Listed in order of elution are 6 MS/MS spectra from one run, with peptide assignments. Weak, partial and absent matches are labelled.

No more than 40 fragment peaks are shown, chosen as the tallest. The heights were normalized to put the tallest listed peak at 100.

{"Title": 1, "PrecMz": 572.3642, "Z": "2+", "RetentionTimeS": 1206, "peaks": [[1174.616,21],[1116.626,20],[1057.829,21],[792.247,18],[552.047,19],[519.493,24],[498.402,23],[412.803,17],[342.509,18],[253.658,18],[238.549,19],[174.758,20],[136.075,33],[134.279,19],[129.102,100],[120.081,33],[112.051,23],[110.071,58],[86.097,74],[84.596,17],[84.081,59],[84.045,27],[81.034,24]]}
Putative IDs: not identified
Measured neutral mass: 1142.714 Da

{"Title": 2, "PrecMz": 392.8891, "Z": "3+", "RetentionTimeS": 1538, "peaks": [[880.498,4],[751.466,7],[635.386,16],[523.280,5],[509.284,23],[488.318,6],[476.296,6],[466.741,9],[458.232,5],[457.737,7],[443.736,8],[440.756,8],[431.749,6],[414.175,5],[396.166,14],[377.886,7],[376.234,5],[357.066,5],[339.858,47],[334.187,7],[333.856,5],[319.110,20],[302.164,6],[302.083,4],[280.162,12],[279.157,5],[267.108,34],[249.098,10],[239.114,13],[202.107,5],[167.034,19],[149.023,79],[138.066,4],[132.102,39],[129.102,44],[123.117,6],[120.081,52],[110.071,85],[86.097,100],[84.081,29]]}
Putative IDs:
#1 HEFKFRSIL | confident
Calculated monoisotopic mass: 1175.6451 Da
Backbone bonds with an ion: 6 of 8
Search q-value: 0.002
Measured neutral mass: 1175.645 Da
Marked peaks: 86.097 is imm(L/I), 110.071 is imm(H), 120.081 is imm(F), 132.102 is y1, 267.108 is b2, 84.081 is imm(K-NH3), 635.386 is y5, 396.166 is b3-H2O, 239.114 is a2, 249.098 is b2-H2O, 466.741 is b7^2, 457.737 is b7-H2O^2, 488.318 is y4, 458.232 is b7-NH3^2, 414.175 is b3, 523.280 is b8^2

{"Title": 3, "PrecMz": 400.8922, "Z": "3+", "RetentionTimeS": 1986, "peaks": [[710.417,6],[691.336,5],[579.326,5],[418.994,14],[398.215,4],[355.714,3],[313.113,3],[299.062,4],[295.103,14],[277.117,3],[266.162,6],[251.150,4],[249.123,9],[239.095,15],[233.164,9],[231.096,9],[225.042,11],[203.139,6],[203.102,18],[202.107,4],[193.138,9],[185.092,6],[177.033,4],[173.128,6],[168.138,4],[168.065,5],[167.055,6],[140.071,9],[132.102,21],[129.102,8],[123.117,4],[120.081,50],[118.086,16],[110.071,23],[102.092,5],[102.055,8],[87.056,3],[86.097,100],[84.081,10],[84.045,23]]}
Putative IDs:
#1 TEFIHKLEAL | leaning
Measured neutral mass: 1199.655 Da
Marked peaks: 86.097 is imm(L/I), 120.081 is imm(F), 110.071 is imm(H), 84.045 is imm(E-H2O), 132.102 is y1, 203.102 is a2, 84.081 is imm(K-NH3), 249.123 is internal EF-CO, 231.096 is b2, 102.055 is imm(E), 203.139 is y2, 266.162 is internal HK, 710.417 is y6, 251.150 is internal IH, 398.215 is internal FIH, 355.714 is y6^2, 277.117 is internal EF

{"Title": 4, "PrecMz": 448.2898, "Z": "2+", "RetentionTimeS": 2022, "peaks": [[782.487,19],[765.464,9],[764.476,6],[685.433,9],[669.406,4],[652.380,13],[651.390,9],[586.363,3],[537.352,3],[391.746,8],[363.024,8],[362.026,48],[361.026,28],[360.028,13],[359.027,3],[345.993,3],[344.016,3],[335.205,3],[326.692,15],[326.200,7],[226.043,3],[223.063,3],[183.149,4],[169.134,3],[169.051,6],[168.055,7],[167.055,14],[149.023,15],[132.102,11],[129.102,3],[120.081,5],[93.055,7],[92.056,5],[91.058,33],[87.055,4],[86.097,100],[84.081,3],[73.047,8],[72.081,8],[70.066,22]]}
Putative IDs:
#1 LPVRLANI | leaning
Measured neutral mass: 894.565 Da
Marked peaks: 86.097 is imm(L/I), 70.066 is imm(P), 782.487 is y7, 132.102 is y1, 651.390 is internal PVRLAN, 685.433 is y6, 765.464 is y7-NH3, 72.081 is imm(V), 391.746 is y7^2, 764.476 is b7, 183.149 is a2, 87.055 is imm(N), 586.363 is y5, 537.352 is internal PVRLA

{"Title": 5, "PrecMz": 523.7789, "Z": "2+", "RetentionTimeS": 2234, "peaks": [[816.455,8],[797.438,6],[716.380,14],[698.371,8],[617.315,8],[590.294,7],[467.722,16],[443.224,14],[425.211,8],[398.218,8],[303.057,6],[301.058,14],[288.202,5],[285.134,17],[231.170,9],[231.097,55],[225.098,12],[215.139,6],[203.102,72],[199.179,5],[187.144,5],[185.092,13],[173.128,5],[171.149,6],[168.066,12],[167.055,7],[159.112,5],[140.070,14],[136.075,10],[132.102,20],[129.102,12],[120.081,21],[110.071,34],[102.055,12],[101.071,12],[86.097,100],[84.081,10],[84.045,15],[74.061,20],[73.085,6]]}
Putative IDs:
#1 TEILFHSSL | fairly confident
Calculated monoisotopic mass: 1045.5444 Da
Backbone bonds with an ion: 4 of 8
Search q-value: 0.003
Measured neutral mass: 1045.543 Da
Marked peaks: 86.097 is imm(L/I), 203.102 is a2, 231.097 is b2, 110.071 is imm(H), 120.081 is imm(F), 132.102 is y1, 74.061 is a1, 285.134 is internal FH, 84.045 is imm(E-H2O), 443.224 is y4, 225.098 is internal HS, 102.055 is imm(E), 398.218 is internal LFH, 816.455 is y7, 425.211 is y4-H2O, 590.294 is y5

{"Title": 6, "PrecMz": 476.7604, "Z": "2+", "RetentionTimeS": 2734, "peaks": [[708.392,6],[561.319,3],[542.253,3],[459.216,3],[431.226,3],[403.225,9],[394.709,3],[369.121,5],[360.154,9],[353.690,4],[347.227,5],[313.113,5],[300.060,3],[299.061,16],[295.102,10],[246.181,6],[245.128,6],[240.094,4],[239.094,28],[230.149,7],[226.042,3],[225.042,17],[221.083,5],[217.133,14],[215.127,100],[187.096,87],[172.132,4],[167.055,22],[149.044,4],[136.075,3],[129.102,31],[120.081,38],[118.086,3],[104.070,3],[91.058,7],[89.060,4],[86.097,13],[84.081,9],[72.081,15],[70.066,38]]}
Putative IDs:
#1 FPFDVTKV | fairly confident
Calculated monoisotopic mass: 951.5066 Da
Backbone bonds with an ion: 6 of 7
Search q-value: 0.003
Measured neutral mass: 951.506 Da
Marked peaks: 120.081 is imm(F), 70.066 is imm(P), 72.081 is imm(V), 217.133 is a2, 360.154 is internal PFD, 403.225 is y7^2, 84.081 is imm(K-NH3), 246.181 is y2, 245.128 is b2, 708.392 is y6, 347.227 is y3, 561.319 is y5, 118.086 is y1, 394.709 is y7-NH3^2

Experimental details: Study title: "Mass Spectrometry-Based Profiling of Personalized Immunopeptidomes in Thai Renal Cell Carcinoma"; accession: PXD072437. Sample organism: Homo sapiens. Recorded for this sample: material: kidney tumour tissue; clinical group: renal cell carcinoma; extract: HLA class I immunopeptides (W6/32 immunoprecipitation); fraction: 5. Take into account that no protease digestion was applied to these peptides. The instrument was Q Exactive HF.